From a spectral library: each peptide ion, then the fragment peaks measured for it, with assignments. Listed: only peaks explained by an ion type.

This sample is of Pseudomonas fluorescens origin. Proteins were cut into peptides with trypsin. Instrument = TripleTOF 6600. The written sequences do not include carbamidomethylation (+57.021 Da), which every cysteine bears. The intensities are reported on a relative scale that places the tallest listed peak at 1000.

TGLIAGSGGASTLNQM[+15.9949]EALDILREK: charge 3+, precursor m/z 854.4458
[86.097 138] "imm L/I"|[101.072 27] "imm Q"|[272.159 174] "b3"|[385.240 50] "b4"|[456.286 69] "b5"|
[658.420 73] "y5"|[773.440 45] "y6"|[845.443 28] "y14(2+)"|[886.551 33] "y7"|[924.488 26] "y16(2+)"|
[957.567 32] "y8"|[981.496 77] "y18(2+)"|[1169.654 27] "y10-CH4SO"|[1475.767 42] "y12"|[1588.817 25] "y13"|
[2042.062 64] "y20-CH4SO"|[2049.039 167] "y19"|[2106.056 766] "y20"|[2113.072 37] "b22-NH3"|[2177.090 1000] "y21"|
[2290.198 159] "y22"
Certainty: 99%

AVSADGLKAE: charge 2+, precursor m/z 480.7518
[86.099 13] "imm L/I"|[143.118 64] "a2"|[171.112 65] "b2"|[517.294 19] "y5"|[632.319 99] "y6"|
[703.369 49] "y7"|[790.393 521] "y8"|[813.455 16] "b9"|[960.500 1000] "precursor"
Certainty: 99%